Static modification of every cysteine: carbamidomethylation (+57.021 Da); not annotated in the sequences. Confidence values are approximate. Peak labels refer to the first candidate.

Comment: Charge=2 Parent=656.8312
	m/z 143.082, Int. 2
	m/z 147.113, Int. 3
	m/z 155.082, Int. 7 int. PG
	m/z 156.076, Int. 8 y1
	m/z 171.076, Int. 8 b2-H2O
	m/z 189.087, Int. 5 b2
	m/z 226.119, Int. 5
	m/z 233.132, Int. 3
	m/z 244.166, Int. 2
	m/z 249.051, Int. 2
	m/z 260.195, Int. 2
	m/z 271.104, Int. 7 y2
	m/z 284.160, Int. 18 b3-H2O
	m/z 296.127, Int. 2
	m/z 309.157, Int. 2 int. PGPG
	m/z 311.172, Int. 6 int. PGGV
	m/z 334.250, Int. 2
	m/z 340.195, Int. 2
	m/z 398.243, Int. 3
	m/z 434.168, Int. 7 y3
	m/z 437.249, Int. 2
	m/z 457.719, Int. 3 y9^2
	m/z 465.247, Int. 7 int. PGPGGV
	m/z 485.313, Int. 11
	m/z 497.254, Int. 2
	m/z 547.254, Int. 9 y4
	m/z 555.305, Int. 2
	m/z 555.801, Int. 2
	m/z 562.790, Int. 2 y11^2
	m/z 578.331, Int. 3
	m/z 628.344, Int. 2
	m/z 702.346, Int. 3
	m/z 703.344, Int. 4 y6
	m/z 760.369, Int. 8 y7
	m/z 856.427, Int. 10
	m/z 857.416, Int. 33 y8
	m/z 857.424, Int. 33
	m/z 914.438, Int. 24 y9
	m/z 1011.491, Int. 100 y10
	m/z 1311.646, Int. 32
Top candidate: STLPGPGGVIYDH - near certain, 99%
Mods: none
Calculated mass: 1311.6459 Da
Cleavages seen: 10 of 12
Protein match: glutamate synthase (NADH) (LOC113502498, A0A7E5WIC2)
Neutral mass: 1311.648 Da
Residues the ladder does not order: S1-T2, G8-V9

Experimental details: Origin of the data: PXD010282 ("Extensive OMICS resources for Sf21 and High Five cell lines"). The study's record names Spodoptera frugiperda and Trichoplusia ni. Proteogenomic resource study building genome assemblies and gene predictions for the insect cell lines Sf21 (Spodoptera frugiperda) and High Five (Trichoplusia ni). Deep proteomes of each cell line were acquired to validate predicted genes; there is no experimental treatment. Experimental condition: strain: High Five; material: cells; extract: tryptic peptides, high pH reversed-phase prefractionated; method: MaxQuant Andromeda peak list, HCD FTMS. The proteins were cleaved with trypsin. Peaks come from MaxQuant's processed lists, in which most multiply charged fragments are given as 1+.